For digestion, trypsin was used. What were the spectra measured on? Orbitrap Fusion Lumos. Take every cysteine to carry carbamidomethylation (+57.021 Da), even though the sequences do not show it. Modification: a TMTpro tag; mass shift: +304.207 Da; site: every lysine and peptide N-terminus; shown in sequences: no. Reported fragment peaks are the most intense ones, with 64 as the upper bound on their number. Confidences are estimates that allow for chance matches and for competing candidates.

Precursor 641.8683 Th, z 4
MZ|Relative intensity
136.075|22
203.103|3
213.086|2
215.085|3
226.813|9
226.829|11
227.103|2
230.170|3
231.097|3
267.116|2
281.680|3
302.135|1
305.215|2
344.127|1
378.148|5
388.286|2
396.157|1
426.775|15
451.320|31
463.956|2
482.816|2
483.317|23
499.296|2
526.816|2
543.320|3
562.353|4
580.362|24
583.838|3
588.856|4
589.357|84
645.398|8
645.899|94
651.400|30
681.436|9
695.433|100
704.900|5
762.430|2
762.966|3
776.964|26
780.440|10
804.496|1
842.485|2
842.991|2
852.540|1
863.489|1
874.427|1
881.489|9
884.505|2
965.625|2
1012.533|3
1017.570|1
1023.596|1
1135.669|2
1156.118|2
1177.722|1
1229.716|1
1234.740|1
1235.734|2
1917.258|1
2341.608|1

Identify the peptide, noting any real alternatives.
* KDLPDLVYMTEAEK 0.99

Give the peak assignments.
451.320  y1+ +K
580.362  y2+ +E
651.400  y3+ +A
780.440  y4+ +E
881.489  y5+ +T
1012.533  y6+ +M
852.540  b2+ +KD
426.775  b2++
965.625  b3+ +L
483.317  b3++
589.357  b5++ +PD
645.899  b6++ +L
695.433  b7++ +V
776.964  b8++ +Y
842.485  b9++ +M
562.353  y2-H2O+
281.680  y2-H2O++
762.430  y4-H2O+
203.103  int(TE-CO)
213.086  int(PD)
231.097  int(TE)
302.135  int(TEA)
378.148  int(YMT-H2O)
396.157  int(YMT)
136.075  imm Y
305.215  cleaved tag
842.991  b9++ M+1

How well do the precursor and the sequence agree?
The calculated value is m/z 641.8670, and the resulting error is +2.0 ppm.

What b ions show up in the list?
b2, b3, b5, b6, b7, b8 and b9.

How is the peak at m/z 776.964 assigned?
The signal at m/z 776.964 is annotated b8++: the first 8 residues (KDLPDLVY), charge 2+.

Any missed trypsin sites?
1, C-terminal to K1.